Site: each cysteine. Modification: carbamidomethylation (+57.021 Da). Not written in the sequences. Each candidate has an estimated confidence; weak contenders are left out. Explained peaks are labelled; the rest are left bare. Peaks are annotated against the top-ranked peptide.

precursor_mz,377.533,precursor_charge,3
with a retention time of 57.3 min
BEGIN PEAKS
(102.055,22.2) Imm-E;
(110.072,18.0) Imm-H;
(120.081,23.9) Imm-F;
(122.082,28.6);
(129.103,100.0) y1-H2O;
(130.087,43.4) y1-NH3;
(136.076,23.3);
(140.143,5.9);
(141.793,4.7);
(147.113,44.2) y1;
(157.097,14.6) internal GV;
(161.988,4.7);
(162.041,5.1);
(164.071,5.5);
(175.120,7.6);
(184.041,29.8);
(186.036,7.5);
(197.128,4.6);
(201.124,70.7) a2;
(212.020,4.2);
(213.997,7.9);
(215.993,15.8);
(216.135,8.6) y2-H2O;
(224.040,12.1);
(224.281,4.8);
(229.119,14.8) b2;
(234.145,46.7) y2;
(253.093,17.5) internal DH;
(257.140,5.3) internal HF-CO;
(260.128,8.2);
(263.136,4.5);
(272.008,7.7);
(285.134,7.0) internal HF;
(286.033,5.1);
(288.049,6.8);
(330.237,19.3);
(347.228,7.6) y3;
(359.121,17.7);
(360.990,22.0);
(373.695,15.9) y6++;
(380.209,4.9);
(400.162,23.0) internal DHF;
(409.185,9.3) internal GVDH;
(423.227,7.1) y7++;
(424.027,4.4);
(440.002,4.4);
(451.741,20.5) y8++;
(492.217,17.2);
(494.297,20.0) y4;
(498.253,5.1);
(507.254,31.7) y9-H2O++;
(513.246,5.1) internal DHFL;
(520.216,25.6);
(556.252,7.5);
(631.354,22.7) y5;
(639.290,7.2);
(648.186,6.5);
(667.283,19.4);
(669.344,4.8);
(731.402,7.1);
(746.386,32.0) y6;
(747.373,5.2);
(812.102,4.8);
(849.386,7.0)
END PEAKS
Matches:
  VEGVDHFLSK (almost certain, 99%)
Modifications: none
Elemental formula: C51H79N13O16
Bond coverage: 8 of 9
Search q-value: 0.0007
Source protein: Putative bulb-type lectin domain, PAN/Apple domain-containing protein (RchiOBHm_Chr5g0031131, A0A2P6QA32)
Protein positions: 360-369

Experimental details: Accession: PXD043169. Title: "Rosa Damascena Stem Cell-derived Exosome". Organism: Rosa x damascena. Recorded for this sample: material: stem cell-derived exosome; extract: SDS-PAGE in-gel tryptic digest. enzyme=trypsin. For these measurements the instrument was Q Exactive.